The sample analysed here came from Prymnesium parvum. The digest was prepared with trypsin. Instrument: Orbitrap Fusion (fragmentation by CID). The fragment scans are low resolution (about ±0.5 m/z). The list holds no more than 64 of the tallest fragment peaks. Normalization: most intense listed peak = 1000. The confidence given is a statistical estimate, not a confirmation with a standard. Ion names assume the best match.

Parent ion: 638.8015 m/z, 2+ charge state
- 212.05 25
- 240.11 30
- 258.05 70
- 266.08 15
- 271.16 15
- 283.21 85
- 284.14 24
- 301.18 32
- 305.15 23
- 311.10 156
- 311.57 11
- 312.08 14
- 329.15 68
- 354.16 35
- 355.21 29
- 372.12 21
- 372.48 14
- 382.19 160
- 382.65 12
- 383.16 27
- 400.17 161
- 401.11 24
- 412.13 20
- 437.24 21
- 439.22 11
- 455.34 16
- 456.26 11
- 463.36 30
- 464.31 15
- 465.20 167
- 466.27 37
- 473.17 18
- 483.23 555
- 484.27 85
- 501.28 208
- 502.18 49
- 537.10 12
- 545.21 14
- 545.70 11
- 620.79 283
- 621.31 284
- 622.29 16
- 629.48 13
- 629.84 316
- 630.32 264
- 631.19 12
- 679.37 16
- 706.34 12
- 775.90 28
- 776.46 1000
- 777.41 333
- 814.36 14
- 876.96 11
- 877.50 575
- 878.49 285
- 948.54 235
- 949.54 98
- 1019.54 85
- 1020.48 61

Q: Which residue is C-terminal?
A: Lysine (K)

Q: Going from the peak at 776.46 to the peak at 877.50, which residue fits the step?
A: The observed gap, 101.04, agrees with the residue mass of threonine (T), 101.05.

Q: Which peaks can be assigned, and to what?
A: y3 +SAK = 305.15 | y5 +SA = 463.36 | y8 +PSE = 776.46 | y9 +T = 877.50 | y10 +A = 948.54 | y11 +A = 1019.54 | b3 +EGA = 258.05 | b4 +A = 329.15 | b5 +A = 400.17 | b6 +T = 501.28 | b9 +PSE = 814.36 | b3-H2O = 240.11 | b4-H2O = 311.10 | b5-H2O = 382.19 | b6-H2O = 483.23 | a4 = 301.18 | a5 = 372.12 | precursor-H2O++ = 629.84 | b5 isotope = 401.11 | b6-H2O isotope = 484.27 | b6 isotope = 502.18 | y8 isotope = 777.41 | y9 isotope = 878.49 | y10 isotope = 949.54 | y11 isotope = 1020.48

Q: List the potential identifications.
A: EGAAATPSESASAK
Match confidence: almost certain

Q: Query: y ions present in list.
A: y3, y5, y8, y9, y10 and y11.

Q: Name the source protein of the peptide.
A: FMN hydroxy acid dehydrogenase domain-containing protein (AB1Y20_012453, A0AB34ILC0), residues 63 to 76.